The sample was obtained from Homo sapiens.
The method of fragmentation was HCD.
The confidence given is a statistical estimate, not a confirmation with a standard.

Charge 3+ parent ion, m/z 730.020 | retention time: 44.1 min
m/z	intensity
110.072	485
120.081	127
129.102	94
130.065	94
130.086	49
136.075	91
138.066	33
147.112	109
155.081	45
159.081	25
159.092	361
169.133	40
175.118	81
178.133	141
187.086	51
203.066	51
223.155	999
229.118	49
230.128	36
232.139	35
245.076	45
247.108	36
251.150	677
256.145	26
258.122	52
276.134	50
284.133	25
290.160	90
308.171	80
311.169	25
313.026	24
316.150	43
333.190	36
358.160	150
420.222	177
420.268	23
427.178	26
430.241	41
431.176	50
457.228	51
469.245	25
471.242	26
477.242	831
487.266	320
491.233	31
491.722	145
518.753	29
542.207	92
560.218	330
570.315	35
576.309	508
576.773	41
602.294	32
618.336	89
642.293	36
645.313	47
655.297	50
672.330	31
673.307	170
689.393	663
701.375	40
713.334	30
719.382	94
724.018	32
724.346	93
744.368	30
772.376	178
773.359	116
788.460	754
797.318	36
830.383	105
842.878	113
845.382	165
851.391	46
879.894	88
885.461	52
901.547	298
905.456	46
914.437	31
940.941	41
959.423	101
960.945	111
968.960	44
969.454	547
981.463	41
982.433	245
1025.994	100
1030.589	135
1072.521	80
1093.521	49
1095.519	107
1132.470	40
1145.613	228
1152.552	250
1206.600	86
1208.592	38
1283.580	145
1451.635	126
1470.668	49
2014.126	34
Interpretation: HIGPVNTWMGLHDQN(deam)GPWK 0.99
Mods: deamidation on N15; Formula: C99H142N28O27S; Explained intensity: 48%; Bond coverage: 16 of 18; Neutral mass: 2187.038 Da; Residues the ladder does not order: P4-V5, D13-Q14
Matched peaks: 147.112 (y1), 333.190 (y2), 430.241 (y3), 487.266 (y4), 602.294 (y5), 845.382 (y7), 982.433 (y8), 491.722 (y8^2+), 1095.519 (y9), 1152.552 (y10), 576.773 (y10^2+), 1283.580 (y11), 642.293 (y11^2+), 842.878 (y14^2+), 940.941 (y16^2+), 969.454 (y17^2+), 1025.994 (y18^2+), 251.150 (b2), 308.171 (b3), 618.336 (b6), 719.382 (b7), 905.456 (b8), 518.753 (b9^2+), 1093.521 (b10), 1206.600 (b11), 672.330 (b12^2+), 851.391 (b15^2+), 879.894 (b16^2+), 129.102 (y1-18), 130.086 (y1-17), 713.334 (y6-17), 1451.635 (y12-18), 960.945 (y17-17^2+), 290.160 (b3-18), 701.375 (b7-18), 223.155 (a2), 724.018 (p-18^3+), 724.346 (p-17^3+), 155.081 (GP internal), 311.169 (PVN internal), 110.072 (imm(H)), 159.092 (imm(W))